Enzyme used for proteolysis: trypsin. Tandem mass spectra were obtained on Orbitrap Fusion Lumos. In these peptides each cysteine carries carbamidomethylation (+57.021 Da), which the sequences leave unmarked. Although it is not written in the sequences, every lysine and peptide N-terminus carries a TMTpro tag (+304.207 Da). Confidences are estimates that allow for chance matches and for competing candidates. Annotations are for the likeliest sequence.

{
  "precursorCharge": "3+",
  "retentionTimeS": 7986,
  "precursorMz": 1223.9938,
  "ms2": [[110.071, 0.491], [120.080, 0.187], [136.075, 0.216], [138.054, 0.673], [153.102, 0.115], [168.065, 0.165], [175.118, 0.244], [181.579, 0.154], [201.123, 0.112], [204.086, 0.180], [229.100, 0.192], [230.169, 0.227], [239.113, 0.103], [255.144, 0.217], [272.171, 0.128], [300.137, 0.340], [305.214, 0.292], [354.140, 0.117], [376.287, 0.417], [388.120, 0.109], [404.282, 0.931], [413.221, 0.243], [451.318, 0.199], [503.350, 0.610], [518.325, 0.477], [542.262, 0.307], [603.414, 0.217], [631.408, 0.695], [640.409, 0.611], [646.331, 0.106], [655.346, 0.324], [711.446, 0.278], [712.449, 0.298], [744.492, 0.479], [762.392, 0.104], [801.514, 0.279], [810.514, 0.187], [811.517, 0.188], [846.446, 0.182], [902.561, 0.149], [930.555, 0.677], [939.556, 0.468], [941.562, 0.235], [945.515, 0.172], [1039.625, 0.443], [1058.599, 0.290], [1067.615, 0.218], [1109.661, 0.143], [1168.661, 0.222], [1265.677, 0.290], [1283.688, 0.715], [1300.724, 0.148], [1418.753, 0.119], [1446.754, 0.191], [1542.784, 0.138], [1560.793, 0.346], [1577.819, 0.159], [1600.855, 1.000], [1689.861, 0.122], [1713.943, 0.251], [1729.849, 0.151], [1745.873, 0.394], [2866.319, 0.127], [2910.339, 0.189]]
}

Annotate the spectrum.
404.282 [b1], 1283.688 [b9], 631.408 [b3], 930.555 [b6], 110.071 [Imm-H], 744.492 [b4], 518.325 [b2], 1039.625 [a7], 376.287 [a1], 1745.873 [b13], 1560.793 [b11], 300.137 [PMA internal], 655.346 [PMALEL internal], 542.262 [PMALE internal], 305.214 [cleaved tag], 1058.599 [y10], 1265.677 [b9-H2O], 801.514 [b5], 175.118 [y1], 413.221 [LPMA internal], 1168.661 [b8], 1067.615 [b7], 255.144 [y2-NH3], 603.414 [a3], 136.075 [Imm-Y], 229.100 [PM internal], 1446.754 [b10], 846.446 [y8], 945.515 [y9], 902.561 [a6], 1300.724 [y12], 1542.784 [b11-H2O], 272.171 [y2], 1418.753 [a10], 354.140 [HTD internal], 201.123 [VT internal], 646.331 [y6], 239.113 [HT internal]

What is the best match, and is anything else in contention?
VNLIGEHTDYNQGLVLPMALELVTVMVGSPR
Confidence: confident

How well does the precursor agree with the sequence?
Since the calculated m/z is 1223.9938, the error works out to 0.0 ppm.

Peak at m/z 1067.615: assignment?
The identity of the m/z 1067.615 peak is b7: the first 7 residues (VNLIGEH), charge 1+.

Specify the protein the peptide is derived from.
Galactokinase (Galk1, Q9R0N0), residues 38 to 68.

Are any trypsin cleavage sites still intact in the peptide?
None.